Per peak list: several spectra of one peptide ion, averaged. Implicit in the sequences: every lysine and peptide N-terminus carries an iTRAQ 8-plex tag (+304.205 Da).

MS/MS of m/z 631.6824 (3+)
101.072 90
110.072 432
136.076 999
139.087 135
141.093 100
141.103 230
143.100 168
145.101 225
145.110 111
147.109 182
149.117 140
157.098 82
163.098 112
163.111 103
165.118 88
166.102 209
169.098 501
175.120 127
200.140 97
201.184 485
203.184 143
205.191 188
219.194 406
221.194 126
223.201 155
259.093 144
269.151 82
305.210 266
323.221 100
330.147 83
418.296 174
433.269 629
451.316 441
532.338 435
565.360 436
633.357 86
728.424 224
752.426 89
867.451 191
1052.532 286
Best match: QVYGN[Deamidated]ANLYNK
Certainty: good, 90%
Could also be: QVYGNAN[Deamidated]LYNK, speculative, 5%
These differ only in where the modification sits.
Calculated monoisotopic mass: 1892.0253 Da
Bond coverage: 8 of 10
Assigned peaks (top candidate):
| m/z | ion |
|---|---|
| 451.316 | y1 +K |
| 565.360 | y2 +N |
| 728.424 | y3 +Y |
| 433.269 | b1 +Q |
| 532.338 | b2 +V |
| 752.426 | b4 +YG |
| 867.451 | b5 +N[Deamidated] |
| 1052.532 | b7 +AN |
| 101.072 | immonium Q |
| 136.076 | immonium Y |
| 305.210 | intact tag |

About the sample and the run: Sample organism: Escherichia coli. The fragmentation method was HCD.